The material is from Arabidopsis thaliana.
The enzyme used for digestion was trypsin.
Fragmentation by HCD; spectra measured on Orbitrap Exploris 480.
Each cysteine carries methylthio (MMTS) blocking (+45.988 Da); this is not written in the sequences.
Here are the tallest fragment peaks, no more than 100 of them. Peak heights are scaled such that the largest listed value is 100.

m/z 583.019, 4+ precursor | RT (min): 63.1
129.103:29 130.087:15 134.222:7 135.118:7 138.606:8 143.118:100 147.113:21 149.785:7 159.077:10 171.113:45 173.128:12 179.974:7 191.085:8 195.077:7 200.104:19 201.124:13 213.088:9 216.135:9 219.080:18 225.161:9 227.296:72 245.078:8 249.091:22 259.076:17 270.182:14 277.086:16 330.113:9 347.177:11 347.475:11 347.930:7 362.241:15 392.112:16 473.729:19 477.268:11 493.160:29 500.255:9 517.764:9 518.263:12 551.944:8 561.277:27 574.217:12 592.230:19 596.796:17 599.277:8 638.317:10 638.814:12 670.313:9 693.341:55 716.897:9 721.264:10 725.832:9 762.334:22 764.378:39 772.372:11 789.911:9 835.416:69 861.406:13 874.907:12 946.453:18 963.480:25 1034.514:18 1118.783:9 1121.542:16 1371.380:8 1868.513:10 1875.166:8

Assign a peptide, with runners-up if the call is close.
GLVTM[Oxidation]EDVEM[Oxidation]ASAQAASEDSKK
Assignment confidence: 0.99

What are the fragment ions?
- 129.103: y1-H2O+
- 130.087: y1-NH3+
- 143.118: a2+
- 147.113: y1+
- 159.077: internal-AS
- 171.113: b2+
- 173.128: internal-VT-CO
- 191.085: internal-M[Oxidation]A-CO
- 200.104: internal-AQ
- 201.124: internal-VT
- 216.135: internal-SK
- 219.080: internal-M[Oxidation]A
- 245.078: internal-ED
- 249.091: internal-TM[Oxidation]
- 259.076: internal-M[Oxidation]E-H2O
- 270.182: b3+
- 277.086: internal-M[Oxidation]E
- 347.177: y6++
- 362.241: y3+
- 392.112: internal-M[Oxidation]ED
- 473.729: y9-NH3++
- 477.268: y4+
- 493.160: internal-TM[Oxidation]ED
- 500.255: b5-H2O+
- 517.764: y10++
- 518.263: b5+
- 561.277: y11++
- 596.796: y12++
- 638.317: y13-CH4SO++
- 638.814: y13-CH4SO++ isotope
- 670.313: y13++
- 693.341: y6+
- 725.832: y14-H2O++
- 762.334: b7+
- 764.378: y7+
- 835.416: y8+
- 861.406: b8+
- 946.453: y9-NH3+
- 963.480: y9+
- 1034.514: y10+
- 1121.542: y11+

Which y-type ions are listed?
y1, y3, y4, y6, y7, y8, y9, y10, y11, y12 and y13.